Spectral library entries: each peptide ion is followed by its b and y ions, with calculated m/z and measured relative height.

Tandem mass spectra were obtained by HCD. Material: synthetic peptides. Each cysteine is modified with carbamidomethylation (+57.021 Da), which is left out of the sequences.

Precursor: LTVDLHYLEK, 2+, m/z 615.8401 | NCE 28
- pic 147.113 / 28.0 [y1]
- pic 215.139 / 59.0 [b2]
- pic 276.155 / 14.0 [y2]
- pic 389.239 / 8.0 [y3]
- pic 401.727 / 4.0 [y6++]
- pic 429.234 / 15.0 [b4]
- pic 459.240 / 15.0 [y7++]
- pic 508.774 / 82.0 [y8++]
- pic 552.303 / 29.0 [y4]
- pic 559.298 / 82.0 [y9++]
- pic 679.377 / 10.0 [b6]
- pic 689.362 / 43.0 [y5]
- pic 802.446 / 32.0 [y6]
- pic 842.441 / 13.0 [b7]
- pic 917.473 / 96.0 [y7]
- pic 955.525 / 12.0 [b8]
- pic 1016.541 / 100.0 [y8]
- pic 1084.567 / 11.0 [b9]
- pic 1117.589 / 32.0 [y9]

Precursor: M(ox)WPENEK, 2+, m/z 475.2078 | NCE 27
- pic 147.113 / 3.0 [y1]
- pic 276.155 / 1.0 [y2]
- pic 308.650 / 3.0 [y5++]
- pic 334.122 / 13.0 [b2]
- pic 390.198 / 6.0 [y3]
- pic 519.241 / 4.0 [y4]
- pic 616.294 / 100.0 [y5]
- pic 802.373 / 6.0 [y6]

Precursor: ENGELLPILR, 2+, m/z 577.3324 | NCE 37
- pic 175.119 / 18.0 [y1]
- pic 244.093 / 4.0 [b2]
- pic 288.203 / 5.0 [y2]
- pic 301.114 / 7.0 [b3]
- pic 401.287 / 2.0 [y3]
- pic 430.157 / 1.0 [b4]
- pic 498.340 / 100.0 [y4]
- pic 611.424 / 42.0 [y5]
- pic 724.508 / 44.0 [y6]
- pic 853.551 / 7.0 [y7]
- pic 910.572 / 26.0 [y8]
- pic 1024.615 / 1.0 [y9]

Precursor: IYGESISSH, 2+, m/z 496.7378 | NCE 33
- pic 156.077 / 49.0 [y1]
- pic 243.109 / 32.0 [y2]
- pic 277.155 / 18.0 [b2]
- pic 330.141 / 53.0 [y3]
- pic 334.176 / 8.0 [b3]
- pic 440.196 / 6.0 [y8++]
- pic 443.225 / 14.0 [y4]
- pic 530.257 / 26.0 [y5]
- pic 659.299 / 7.0 [y6]
- pic 716.321 / 100.0 [y7]
- pic 879.384 / 50.0 [y8]

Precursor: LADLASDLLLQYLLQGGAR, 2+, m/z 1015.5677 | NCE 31
- pic 175.119 / 15.0 [y1]
- pic 185.128 / 19.0 [b2]
- pic 246.156 / 4.0 [y2]
- pic 300.155 / 88.0 [b3]
- pic 303.178 / 9.0 [y3]
- pic 360.199 / 43.0 [y4]
- pic 413.239 / 19.0 [b4]
- pic 484.277 / 14.0 [b5]
- pic 488.258 / 36.0 [y5]
- pic 571.309 / 5.0 [b6]
- pic 601.342 / 42.0 [y6]
- pic 686.336 / 23.0 [b7]
- pic 714.426 / 34.0 [y7]
- pic 799.420 / 26.0 [b8]
- pic 877.489 / 55.0 [y8]
- pic 912.504 / 16.0 [b9]
- pic 1005.548 / 83.0 [y9]
- pic 1025.588 / 4.0 [b10]
- pic 1118.632 / 100.0 [y10]
- pic 1231.716 / 52.0 [y11]
- pic 1344.800 / 22.0 [y12]
- pic 1459.827 / 15.0 [y13]
- pic 1546.859 / 47.0 [y14]
- pic 1617.896 / 21.0 [y15]
- pic 1846.007 / 2.0 [y17]

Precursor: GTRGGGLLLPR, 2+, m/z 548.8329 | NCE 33
- pic 159.076 / 13.0 [b2]
- pic 175.119 / 82.0 [y1]
- pic 272.172 / 54.0 [y2]
- pic 315.178 / 21.0 [b3]
- pic 385.256 / 19.0 [y3]
- pic 461.777 / 17.0 [b10++]
- pic 469.798 / 16.0 [y9++]
- pic 498.340 / 17.0 [y4]
- pic 599.326 / 24.0 [b7]
- pic 668.445 / 9.0 [y6]
- pic 712.410 / 71.0 [b8]
- pic 725.467 / 23.0 [y7]
- pic 782.488 / 100.0 [y8]
- pic 825.494 / 82.0 [b9]
- pic 922.547 / 26.0 [b10]

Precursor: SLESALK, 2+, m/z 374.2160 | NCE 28
- pic 147.113 / 10.0 [y1]
- pic 201.123 / 23.0 [b2]
- pic 260.197 / 11.0 [y2]
- pic 330.166 / 2.0 [b3]
- pic 330.700 / 4.0 [y6++]
- pic 331.234 / 5.0 [y3]
- pic 418.266 / 21.0 [y4]
- pic 547.309 / 100.0 [y5]
- pic 660.393 / 9.0 [y6]

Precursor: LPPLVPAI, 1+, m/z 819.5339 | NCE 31
- pic 203.139 / 1.0 [y2]
- pic 211.144 / 27.0 [b2]
- pic 300.192 / 22.0 [y3]
- pic 308.197 / 26.0 [b3]
- pic 399.260 / 5.0 [y4]
- pic 421.281 / 38.0 [b4]
- pic 520.349 / 100.0 [b5]
- pic 609.397 / 3.0 [y6]
- pic 688.439 / 2.0 [b7]
- pic 706.450 / 16.0 [y7]

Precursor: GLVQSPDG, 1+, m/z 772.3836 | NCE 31
- pic 171.113 / 14.0 [b2]
- pic 191.066 / 6.0 [y2]
- pic 270.181 / 21.0 [b3]
- pic 288.119 / 100.0 [y3]
- pic 375.151 / 62.0 [y4]
- pic 398.240 / 5.0 [b4]
- pic 485.272 / 23.0 [b5]
- pic 503.210 / 8.0 [y5]
- pic 602.278 / 4.0 [y6]

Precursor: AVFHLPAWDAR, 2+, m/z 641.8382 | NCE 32
- pic 171.113 / 5.0 [b2]
- pic 175.119 / 3.0 [y1]
- pic 246.156 / 36.0 [y2]
- pic 318.181 / 1.0 [b3]
- pic 455.240 / 28.0 [b4]
- pic 483.251 / 7.0 [y8++]
- pic 547.262 / 1.0 [y4]
- pic 556.785 / 6.0 [y9++]
- pic 568.324 / 20.0 [b5]
- pic 606.320 / 1.0 [y10++]
- pic 618.299 / 2.0 [y5]
- pic 715.352 / 100.0 [y6]
- pic 828.436 / 29.0 [y7]
- pic 965.495 / 11.0 [y8]
- pic 1037.520 / 3.0 [b9]
- pic 1112.564 / 6.0 [y9]

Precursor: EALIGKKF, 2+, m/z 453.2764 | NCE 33
- pic 166.086 / 100.0 [y1]
- pic 201.087 / 78.0 [b2]
- pic 294.181 / 89.0 [y2]
- pic 296.694 / 15.0 [y5++]
- pic 314.171 / 20.0 [b3]
- pic 353.237 / 18.0 [y6++]
- pic 388.755 / 11.0 [y7++]
- pic 422.276 / 11.0 [y3]
- pic 479.298 / 98.0 [y4]
- pic 592.382 / 75.0 [y5]
- pic 705.466 / 19.0 [y6]
- pic 740.466 / 12.0 [b7]
- pic 776.503 / 14.0 [y7]

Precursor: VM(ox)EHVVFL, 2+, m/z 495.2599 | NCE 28
- pic 132.102 / 36.0 [y1]
- pic 247.111 / 2.0 [b2]
- pic 279.170 / 66.0 [y2]
- pic 306.644 / 12.0 [b5++]
- pic 356.178 / 21.0 [b6++]
- pic 376.154 / 2.0 [b3]
- pic 378.239 / 1.0 [y3]
- pic 429.713 / 5.0 [b7++]
- pic 513.213 / 24.0 [b4]
- pic 612.281 / 66.0 [b5]
- pic 711.349 / 100.0 [b6]
- pic 743.409 / 3.0 [y6]
- pic 858.418 / 37.0 [b7]
- pic 890.444 / 6.0 [y7]